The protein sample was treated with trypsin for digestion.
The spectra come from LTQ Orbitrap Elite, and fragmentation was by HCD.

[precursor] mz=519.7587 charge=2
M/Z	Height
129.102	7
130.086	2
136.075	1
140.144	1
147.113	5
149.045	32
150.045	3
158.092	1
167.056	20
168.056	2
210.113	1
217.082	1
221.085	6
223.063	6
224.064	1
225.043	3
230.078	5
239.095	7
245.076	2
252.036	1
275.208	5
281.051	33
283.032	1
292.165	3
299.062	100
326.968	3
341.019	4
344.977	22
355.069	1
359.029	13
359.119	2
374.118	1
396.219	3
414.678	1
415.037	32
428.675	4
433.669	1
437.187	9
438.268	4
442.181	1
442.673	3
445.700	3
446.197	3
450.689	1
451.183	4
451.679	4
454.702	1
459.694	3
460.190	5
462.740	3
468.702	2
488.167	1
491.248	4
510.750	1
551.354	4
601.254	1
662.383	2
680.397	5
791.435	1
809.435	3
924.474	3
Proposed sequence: GGDEELYKK (prob. 90%)
Theoretical neutral mass: 1037.5029 Da
Precursor error: -0.1 ppm
Bond coverage: 8 of 8
Observed mass: 1037.503 Da
Residues whose order the peaks leave open: none
Assigned peaks: y1-H2O at 129.102 | y5 at 680.397 | y1 at 147.113 | y2 at 275.208 | b3 at 230.078 | y8++ at 491.248 | y4 at 551.354 | y3 at 438.268 | y6 at 809.435 | y7++ at 462.740 | y6-H2O++ at 396.219 | y7 at 924.474 | y1-NH3 at 130.086 | y5-H2O at 662.383 | b4 at 359.119 | prec-H2O++ at 510.750 | immonium Y at 136.075 | y6-H2O at 791.435 | b5 at 488.167 | b6 at 601.254